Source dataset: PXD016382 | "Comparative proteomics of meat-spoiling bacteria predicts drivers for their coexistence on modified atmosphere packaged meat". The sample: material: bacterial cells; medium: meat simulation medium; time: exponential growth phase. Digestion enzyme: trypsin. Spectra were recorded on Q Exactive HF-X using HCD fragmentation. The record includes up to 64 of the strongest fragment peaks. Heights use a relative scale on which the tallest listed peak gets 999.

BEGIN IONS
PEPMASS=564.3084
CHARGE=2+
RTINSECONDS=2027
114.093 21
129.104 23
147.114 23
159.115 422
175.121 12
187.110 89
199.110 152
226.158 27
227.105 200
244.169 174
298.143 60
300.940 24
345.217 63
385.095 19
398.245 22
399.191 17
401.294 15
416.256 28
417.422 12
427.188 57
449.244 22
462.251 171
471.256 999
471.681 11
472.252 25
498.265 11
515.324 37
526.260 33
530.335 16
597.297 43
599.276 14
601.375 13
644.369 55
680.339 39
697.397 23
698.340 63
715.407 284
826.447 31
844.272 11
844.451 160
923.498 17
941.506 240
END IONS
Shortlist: {"SVPEAEVATPK": "high"}
Elemental formula: C49H82N12O18; Theoretical neutral mass: 1126.5870 Da; Bonds covered: 9 of 10; Taxon: Leuconostoc gelidum; Order not shown by the fragments: S1-V2
Fragment assignments: 471.256 (y9²⁺), 159.115 (a2), 715.407 (y7), 941.506 (y9), 227.105 (int PE), 244.169 (y2), 462.251 (y9-H2O²⁺), 844.451 (y8), 199.110 (int TP), 187.110 (b2), 345.217 (y3), 298.143 (int PEA), 427.188 (int PEAE), 644.369 (y6), 597.297 (int PEAEVA), 515.324 (y5), 526.260 (int PEAEV), 826.447 (y8-H2O), 416.256 (y4), 226.158 (y2-H2O), 697.397 (y7-H2O), 147.114 (y1), 129.104 (y1-H2O), 398.245 (y4-H2O), 923.498 (y9-H2O)